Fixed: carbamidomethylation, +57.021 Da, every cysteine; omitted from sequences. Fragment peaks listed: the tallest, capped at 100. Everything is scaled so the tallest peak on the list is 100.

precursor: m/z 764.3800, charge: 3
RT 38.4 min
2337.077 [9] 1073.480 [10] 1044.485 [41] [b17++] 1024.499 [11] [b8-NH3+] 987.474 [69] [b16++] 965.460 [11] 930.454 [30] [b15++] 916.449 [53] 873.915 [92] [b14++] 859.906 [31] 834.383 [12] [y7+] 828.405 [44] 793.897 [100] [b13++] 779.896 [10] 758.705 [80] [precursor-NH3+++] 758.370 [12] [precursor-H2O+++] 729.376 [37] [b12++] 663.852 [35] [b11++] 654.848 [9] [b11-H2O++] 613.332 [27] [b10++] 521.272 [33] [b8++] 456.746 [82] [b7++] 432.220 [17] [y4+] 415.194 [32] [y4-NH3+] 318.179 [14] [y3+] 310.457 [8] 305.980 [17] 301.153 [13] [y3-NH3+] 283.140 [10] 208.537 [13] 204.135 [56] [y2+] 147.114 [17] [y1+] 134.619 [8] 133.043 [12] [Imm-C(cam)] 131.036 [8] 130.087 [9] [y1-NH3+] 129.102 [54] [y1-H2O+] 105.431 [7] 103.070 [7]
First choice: IIREREDEIATMECINNGK
Match confidence: fairly high
Elemental formula: C93H159N29O34S2 | Theoretical neutral mass: 2290.1046 Da | Backbone bonds with an ion: 11 of 18 | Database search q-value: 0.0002

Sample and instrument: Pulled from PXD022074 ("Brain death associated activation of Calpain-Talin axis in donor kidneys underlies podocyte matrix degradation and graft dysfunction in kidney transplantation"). The sample was obtained from Homo sapiens. Conditions of this sample: run type: fraction series; material: kidney cortex biopsy, pooled; fraction: gel slice 13. Digestion: trypsin. MS instrument: Q Exactive HF.